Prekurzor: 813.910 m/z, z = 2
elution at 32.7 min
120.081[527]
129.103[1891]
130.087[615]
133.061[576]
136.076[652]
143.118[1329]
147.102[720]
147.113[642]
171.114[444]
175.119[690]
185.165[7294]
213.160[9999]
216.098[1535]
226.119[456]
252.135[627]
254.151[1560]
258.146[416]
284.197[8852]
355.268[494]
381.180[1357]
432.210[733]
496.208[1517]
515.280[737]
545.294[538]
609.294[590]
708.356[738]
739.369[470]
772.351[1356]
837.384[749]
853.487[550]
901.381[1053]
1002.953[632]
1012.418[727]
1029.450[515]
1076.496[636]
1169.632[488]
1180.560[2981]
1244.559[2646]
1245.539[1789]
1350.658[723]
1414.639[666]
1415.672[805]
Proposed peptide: VLAVSQQEYLDSM(ox)K (99%)
Mods: oxidation on M13; Molecular formula: C70H115N17O25S; Share of listed intensity explained: 75%; Protein: OTU domain-containing protein 5 (OTUD5, Q96G74); Location: 545-558; Protein's organism: Homo sapiens; Residues the ladder does not order: V1-L2, S5-Q6, S12-M13
Assignments:
129.103,y_1-H2O
130.087,y_1-NH3
136.076,immonium Y
143.118,internal AV-CO
147.113,y_1
171.114,internal AV
185.165,a_2
213.160,b_2
216.098,internal SQ
258.146,internal AVS
284.197,b_3
381.180,y_3
432.210,y_4-CH4SO
496.208,y_4
545.294,y_5-CH4SO
609.294,y_5
708.356,y_6-CH4SO
772.351,y_6
901.381,y_7
1012.418,y_8-NH3
1029.450,y_8
1244.559,y_10
1350.658,y_12-CH4SO
1414.639,y_12

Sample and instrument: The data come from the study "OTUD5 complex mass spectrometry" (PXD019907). organism=Homo sapiens. Experimental condition: strain: Hep3B; material: nuclear extract; genotype: stable Flag-OTUD5 overexpression; treatment: bait: Flag-OTUD5; medium: DMEM with 10% FBS; extract: anti-Flag M2 immunoprecipitation. Enzyme used for proteolysis: trypsin. Precursors were fragmented using HCD; instrument: Q Exactive HF.